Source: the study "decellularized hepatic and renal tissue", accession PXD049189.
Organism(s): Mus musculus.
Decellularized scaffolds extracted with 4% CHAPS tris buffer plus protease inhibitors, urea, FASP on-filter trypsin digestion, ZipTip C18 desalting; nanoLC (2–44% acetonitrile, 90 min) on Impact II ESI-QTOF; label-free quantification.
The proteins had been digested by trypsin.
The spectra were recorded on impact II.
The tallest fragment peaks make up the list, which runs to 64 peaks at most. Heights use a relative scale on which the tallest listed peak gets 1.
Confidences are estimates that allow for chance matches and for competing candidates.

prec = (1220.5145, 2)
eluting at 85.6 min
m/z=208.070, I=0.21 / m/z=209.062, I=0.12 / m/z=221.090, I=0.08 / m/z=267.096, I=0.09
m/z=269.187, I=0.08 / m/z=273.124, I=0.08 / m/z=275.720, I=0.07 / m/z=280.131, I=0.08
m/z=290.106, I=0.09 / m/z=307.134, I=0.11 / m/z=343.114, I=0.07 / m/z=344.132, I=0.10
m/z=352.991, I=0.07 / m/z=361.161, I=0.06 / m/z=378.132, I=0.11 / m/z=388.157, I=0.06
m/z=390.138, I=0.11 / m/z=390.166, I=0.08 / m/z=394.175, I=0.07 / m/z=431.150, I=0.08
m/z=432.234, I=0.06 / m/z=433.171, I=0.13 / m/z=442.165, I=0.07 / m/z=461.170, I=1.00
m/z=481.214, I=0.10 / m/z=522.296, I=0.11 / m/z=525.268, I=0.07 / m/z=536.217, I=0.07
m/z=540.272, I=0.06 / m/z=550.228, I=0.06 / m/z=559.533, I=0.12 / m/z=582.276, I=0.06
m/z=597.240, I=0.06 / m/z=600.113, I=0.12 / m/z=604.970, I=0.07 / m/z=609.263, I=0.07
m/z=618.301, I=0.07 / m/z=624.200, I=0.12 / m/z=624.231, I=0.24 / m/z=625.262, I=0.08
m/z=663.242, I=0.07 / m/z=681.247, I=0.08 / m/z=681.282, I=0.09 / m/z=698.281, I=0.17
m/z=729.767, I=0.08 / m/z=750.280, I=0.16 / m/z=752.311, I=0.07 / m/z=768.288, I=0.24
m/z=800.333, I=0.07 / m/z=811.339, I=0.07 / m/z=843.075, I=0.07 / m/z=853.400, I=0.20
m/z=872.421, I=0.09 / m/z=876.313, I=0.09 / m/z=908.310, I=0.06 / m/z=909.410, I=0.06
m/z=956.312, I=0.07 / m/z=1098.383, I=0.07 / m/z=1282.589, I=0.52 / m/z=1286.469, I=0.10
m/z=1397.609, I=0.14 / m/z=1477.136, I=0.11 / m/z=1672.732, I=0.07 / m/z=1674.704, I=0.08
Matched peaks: 853.400 = y7 | 1282.589 = y12 | 1397.609 = y13 +D | 1672.732 = y16 +AGF | 461.170 = b4 | 624.231 = b5 +Y | 681.247 = b6 +G | 768.288 = b7 +S | 663.242 = b6-H2O | 750.280 = b7-H2O | 433.171 = a4
Peptide candidates:
- (-17.03)-QYDAYGSAGFDPGTSSSGQGYWR 0.90
Formula: C108H142N28O38 | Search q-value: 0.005 | Source protein: DnaJ homolog subfamily A member 3, mitochondrial (Dnaja3, Q99M87) | Location: 153-175 | Species: Mus musculus | Observed mass: 2439.014 Da | Order taken from the database: Q1-A4, A8-F10, P12-S16, S17-R23